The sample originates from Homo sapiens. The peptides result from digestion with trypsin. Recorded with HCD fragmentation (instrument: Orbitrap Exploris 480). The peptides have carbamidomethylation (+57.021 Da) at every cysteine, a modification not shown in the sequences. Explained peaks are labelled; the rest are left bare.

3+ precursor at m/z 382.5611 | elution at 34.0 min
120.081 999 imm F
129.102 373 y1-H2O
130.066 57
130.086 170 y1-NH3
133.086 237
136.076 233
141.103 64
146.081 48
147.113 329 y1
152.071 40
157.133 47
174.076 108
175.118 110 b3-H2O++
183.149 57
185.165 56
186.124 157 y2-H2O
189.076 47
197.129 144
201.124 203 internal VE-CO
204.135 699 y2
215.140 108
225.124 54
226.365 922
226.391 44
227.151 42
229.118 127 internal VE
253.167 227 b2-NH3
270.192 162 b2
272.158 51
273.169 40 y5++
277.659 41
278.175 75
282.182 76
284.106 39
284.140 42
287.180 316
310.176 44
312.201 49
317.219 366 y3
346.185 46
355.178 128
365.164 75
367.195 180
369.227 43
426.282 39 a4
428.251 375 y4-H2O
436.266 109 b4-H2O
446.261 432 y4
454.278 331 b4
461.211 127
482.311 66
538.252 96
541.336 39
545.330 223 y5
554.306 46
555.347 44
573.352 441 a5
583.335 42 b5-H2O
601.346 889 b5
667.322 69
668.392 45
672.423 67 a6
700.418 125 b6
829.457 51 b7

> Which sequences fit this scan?
LRPSFVEIGK
Reliability: high

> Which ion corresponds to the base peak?
At m/z 120.081: imm F, corresponding to the immonium ion of phenylalanine.

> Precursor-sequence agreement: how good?
Taking 382.5608 as the calculated m/z, the error equals +0.9 ppm.

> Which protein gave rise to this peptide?
Dual specificity testis-specific protein kinase 2 (TESK2, Q96S53), residues 298 to 307.